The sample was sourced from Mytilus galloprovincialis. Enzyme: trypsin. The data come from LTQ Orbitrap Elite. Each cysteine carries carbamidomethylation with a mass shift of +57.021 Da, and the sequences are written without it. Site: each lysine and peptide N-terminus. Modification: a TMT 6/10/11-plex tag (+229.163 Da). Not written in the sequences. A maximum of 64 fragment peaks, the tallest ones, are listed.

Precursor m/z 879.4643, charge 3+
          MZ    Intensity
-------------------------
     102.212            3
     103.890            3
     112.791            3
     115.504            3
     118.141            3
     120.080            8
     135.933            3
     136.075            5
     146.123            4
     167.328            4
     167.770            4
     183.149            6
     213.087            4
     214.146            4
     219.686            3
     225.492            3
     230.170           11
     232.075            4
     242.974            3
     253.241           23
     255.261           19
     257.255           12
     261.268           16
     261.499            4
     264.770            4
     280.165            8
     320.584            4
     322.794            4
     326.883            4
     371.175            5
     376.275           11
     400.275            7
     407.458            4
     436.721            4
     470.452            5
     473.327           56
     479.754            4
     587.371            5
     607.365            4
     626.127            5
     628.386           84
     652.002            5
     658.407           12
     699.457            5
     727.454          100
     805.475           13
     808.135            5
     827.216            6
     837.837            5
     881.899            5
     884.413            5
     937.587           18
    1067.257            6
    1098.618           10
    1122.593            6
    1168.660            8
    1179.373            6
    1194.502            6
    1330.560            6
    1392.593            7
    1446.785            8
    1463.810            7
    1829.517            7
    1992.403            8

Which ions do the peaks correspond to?
y(1) at 376.28, y(2) at 473.33, y(3) at 587.37, y(4) at 658.41, y(5) at 805.48, b(2) at 400.28, b(4) at 628.39, b(5) at 727.45, b(7) at 937.59, b(9) at 1168.66, a(5) at 699.46, int(CA) at 232.08, int(PIC) at 371.18, immonium F at 120.08, immonium Y at 136.08, cleaved tag at 230.17

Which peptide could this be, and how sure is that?
GLLDVPICAVNDDGYFANPK
ID confidence: very high, 99%

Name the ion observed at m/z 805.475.
m/z 805.475 corresponds to y(5), i.e. the last 5 residues (FANPK), charge 1+.

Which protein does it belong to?
Protein TBATA (MGAL_10B048686, A0A8B6BVV3), residues 73 to 92.

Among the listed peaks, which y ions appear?
y1, y2, y3, y4 and y5.